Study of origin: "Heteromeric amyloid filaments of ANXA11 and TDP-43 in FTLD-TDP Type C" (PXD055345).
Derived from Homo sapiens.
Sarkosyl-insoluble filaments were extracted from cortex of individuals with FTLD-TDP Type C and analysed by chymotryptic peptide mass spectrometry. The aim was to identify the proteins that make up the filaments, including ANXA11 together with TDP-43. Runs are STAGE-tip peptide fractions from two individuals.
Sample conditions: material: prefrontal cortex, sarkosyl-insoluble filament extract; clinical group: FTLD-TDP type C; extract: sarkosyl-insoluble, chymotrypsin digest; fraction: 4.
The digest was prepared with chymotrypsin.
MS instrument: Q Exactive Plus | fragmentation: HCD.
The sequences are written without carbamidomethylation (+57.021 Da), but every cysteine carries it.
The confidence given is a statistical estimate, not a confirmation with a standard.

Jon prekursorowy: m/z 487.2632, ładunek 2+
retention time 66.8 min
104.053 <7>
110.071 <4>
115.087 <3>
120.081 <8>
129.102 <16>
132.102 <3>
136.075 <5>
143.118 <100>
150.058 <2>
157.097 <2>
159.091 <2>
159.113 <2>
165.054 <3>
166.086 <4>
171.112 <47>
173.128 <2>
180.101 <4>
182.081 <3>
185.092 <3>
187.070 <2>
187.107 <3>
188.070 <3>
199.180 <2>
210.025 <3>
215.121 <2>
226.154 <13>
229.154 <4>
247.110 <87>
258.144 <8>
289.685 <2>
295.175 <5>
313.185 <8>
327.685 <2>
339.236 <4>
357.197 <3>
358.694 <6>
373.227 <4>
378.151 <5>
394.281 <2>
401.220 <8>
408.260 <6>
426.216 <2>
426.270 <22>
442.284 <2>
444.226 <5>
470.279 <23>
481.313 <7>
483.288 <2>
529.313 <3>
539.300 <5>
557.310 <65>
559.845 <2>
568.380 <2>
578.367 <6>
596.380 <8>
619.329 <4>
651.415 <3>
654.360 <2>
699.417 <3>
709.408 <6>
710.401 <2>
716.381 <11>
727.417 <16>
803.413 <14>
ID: AVSPKLMPM (confidence 99%)
Molecular formula: C43H76N10O11S2
Calculated mass: 972.5136 Da
Precursor error: -1.8 ppm
Explained intensity: 69%
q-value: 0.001
Protein: Succinyl-CoA:3-ketoacid coenzyme A transferase 1, mitochondrial (OXCT1, P55809)
Protein's organism: Homo sapiens
Interpreted peaks:
- y1, 150.058
- y2, 247.110
- y3, 378.151
- y5, 619.329
- y6, 716.381
- y6 2+, 358.694
- y7, 803.413
- b2, 171.112
- b3, 258.144
- b5, 483.288
- b6, 596.380
- b7, 727.417
- b6-H2O, 578.367
- b6-H2O 2+, 289.685
- b7-H2O, 709.408
- a2, 143.118
- a6, 568.380
- a7, 699.417
- int(SP-CO), 157.097
- int(VS-CO), 159.113
- int(SP), 185.092
- int(VS), 187.107
- int(PK), 226.154
- int(SPK-H2O), 295.175
- int(SPK), 313.185
- int(PKL), 339.236
- int(KLM), 373.227
- int(SPKL), 426.270
- int(PKLM), 470.279
- imm(M), 104.053